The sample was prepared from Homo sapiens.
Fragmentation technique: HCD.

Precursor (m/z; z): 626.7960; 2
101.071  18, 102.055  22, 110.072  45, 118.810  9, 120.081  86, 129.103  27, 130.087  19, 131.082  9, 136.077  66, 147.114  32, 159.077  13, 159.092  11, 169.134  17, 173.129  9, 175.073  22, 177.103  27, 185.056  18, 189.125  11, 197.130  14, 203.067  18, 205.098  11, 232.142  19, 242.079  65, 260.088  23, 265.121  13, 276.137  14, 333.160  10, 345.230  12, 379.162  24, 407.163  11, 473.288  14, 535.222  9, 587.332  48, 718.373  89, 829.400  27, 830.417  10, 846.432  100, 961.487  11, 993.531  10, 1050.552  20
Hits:
#1 DSGFQMNQLRG: fairly high
PTMs: none; Formula: C51H81N17O18S; Theoretical neutral mass: 1251.5666 Da; Mass error: +8.6 ppm; Explained intensity: 64%; Bonds covered: 8 of 10; Protein: Serotransferrin (TF, P02787)
Peak annotations:
imm. Q 101.071
imm. F 120.081
a2 175.073
int GF-CO 177.103
b2-H2O 185.056
b2 203.067
int GF 205.098
y2 232.142
b3-H2O 242.079
b3 260.088
int FQ 276.137
int GFQ 333.160
y3 345.230
a4 379.162
b4 407.163
y4 473.288
b5 535.222
y5 587.332
y6 718.373
y7-NH3 829.400
y7 846.432